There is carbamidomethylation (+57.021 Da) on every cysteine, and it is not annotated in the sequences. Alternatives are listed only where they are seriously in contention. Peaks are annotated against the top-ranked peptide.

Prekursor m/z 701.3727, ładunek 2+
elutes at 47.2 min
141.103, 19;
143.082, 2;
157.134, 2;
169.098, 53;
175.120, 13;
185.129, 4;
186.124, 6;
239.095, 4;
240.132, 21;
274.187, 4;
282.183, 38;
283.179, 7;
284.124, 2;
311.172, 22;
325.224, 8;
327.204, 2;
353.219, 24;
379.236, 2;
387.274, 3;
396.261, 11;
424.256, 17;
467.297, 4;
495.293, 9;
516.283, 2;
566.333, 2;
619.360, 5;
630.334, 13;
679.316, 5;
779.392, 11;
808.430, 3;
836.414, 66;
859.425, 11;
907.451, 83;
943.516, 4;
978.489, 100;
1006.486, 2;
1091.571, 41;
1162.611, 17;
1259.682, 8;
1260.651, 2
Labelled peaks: AP-CO internal at 141.103 | b2 at 143.082 | AL-CO internal at 157.134 | AP internal at 169.098 | y1 at 175.120 | AL internal at 185.129 | b3 at 240.132 | y2 at 274.187 | PAL internal at 282.183 | a4 at 283.179 | b4 at 311.172 | ALAA internal at 327.204 | APAL internal at 353.219 | y3 at 387.274 | a5 at 396.261 | b5 at 424.256 | a6 at 467.297 | b6 at 495.293 | b7 at 566.333 | y5 at 619.360 | y12 2+ at 630.334 | y6 at 779.392 | y7 at 836.414 | y8 at 907.451 | y9 at 978.489 | y10 at 1091.571 | y11 at 1162.611
Call: AAPALAAGCTMIVR, 99%
Monoisotopic mass: 1400.7268 Da
Precursor error: +2.9 ppm
Intensity explained: 91%
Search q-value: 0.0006
Protein: GabD, succinate-semialdehyde dehydrogenase (gabD, Q57BN6)
Protein's organism: Brucella abortus
Stretches of unproven order: T10-M11

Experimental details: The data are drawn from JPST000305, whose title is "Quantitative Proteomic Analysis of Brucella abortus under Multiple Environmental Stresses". This sample is of Brucella abortus origin. Sample conditions: strain: 104-M; material: cells. Proteins were cut into peptides with trypsin. MS instrument: Q Exactive.